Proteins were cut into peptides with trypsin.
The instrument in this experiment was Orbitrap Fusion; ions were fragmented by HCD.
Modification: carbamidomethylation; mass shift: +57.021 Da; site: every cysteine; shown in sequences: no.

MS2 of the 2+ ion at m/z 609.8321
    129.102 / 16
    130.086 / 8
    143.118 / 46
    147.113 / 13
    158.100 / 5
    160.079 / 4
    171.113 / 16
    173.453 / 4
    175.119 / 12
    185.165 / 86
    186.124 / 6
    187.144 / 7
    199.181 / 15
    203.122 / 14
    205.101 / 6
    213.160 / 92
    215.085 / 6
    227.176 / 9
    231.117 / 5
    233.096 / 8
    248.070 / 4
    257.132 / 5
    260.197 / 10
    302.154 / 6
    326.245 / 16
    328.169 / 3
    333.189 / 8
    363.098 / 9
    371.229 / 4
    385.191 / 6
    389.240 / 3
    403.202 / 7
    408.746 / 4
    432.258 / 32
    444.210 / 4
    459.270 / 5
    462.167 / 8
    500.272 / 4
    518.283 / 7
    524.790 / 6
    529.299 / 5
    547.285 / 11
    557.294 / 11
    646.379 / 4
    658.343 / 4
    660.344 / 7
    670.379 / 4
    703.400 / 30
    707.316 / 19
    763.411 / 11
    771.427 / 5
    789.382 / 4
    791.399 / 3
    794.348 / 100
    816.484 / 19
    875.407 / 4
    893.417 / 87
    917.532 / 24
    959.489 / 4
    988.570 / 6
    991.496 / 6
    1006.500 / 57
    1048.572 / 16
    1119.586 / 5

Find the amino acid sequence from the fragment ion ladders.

The precursor at m/z 609.8321 with charge 2+ has a neutral mass of 1217.650 Da.

From the C-terminus, the y series, with water plus one proton (19.018) as its origin:
y1 175.119: +156.101 = R
y3 333.189: +158.070 = maybe A + S, or G + T; order not shown
y4 432.258: +99.069 = V
y5 547.285: +115.027 = D
y6 707.316: +160.031 = C(+57.02)
y7 794.348: +87.032 = S
y8 893.417: +99.069 = V
y9 1006.500: +113.083 = L/I
y10 1119.586: +113.086 = L/I
Last y ion to whole peptide (MH+): 99.07 = V

The b-ion series, read from the N-terminus, with a start of 1.007 (one proton):
b2 213.160: +212.153 = maybe L/I + V; order not shown
b3 326.245: +113.085 = L/I

Partial sequence: VLLVSCDV[158.070 Da]R. Leu and Ile weigh the same, so both are written L.

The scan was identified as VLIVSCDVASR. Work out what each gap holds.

AS accounts for the 158.070 gap (calc. 158.069).
Whole peptide: calculated 1217.644 Da, measured 1217.650.

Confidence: confident, 99%
Ions assigned:
175.119,y1
333.189,y3
432.258,y4
547.285,y5
707.316,y6
794.348,y7
893.417,y8
1006.500,y9
1119.586,y10
213.160,b2
326.245,b3
875.407,y8-H2O
185.165,a2
143.118,int(VA-CO)
171.113,int(VA)
199.181,int(LI-CO)
227.176,int(LI)
248.070,int(SC)
363.098,int(SCD)
462.167,int(VSCD)